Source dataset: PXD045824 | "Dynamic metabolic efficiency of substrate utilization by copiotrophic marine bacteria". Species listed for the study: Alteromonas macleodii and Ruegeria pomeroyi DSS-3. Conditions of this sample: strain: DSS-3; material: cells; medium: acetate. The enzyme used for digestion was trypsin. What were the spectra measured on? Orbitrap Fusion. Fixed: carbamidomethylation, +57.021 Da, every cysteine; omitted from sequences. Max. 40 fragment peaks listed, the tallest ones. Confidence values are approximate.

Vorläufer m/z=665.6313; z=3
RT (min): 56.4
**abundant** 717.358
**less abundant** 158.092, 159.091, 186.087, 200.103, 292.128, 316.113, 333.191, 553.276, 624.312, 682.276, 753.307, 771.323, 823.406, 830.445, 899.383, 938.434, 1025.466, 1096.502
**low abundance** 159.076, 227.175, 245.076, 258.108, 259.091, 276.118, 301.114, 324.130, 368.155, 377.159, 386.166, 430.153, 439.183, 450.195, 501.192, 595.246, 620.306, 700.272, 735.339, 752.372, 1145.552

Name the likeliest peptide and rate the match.
ADHSTTSAQASDAQAGYWK (99%)

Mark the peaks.
292.128: internal-AGY
333.191: y2
624.312: y5
1025.466: y9
553.276: y4
200.103: internal-AQ
682.276: b7-H2O
1096.502: y10
938.434: y8
823.406: y7
753.307: b8-H2O
159.091: Imm-W
899.383: b9
771.323: b8
324.130: b3
159.076: a2
450.195: b9²⁺
735.339: y6-NH3
752.372: y6
377.159: b8-H2O²⁺
386.166: b8²⁺
595.246: b6-H2O
Another precursor seems to contribute: NADEALPPASMSK, charge 2, m/z 665.82; its peaks: b2 186.087, b3 301.114, b4 430.153, b5 501.192, y6 620.306, y7 717.358, y8 830.445, y11 1145.552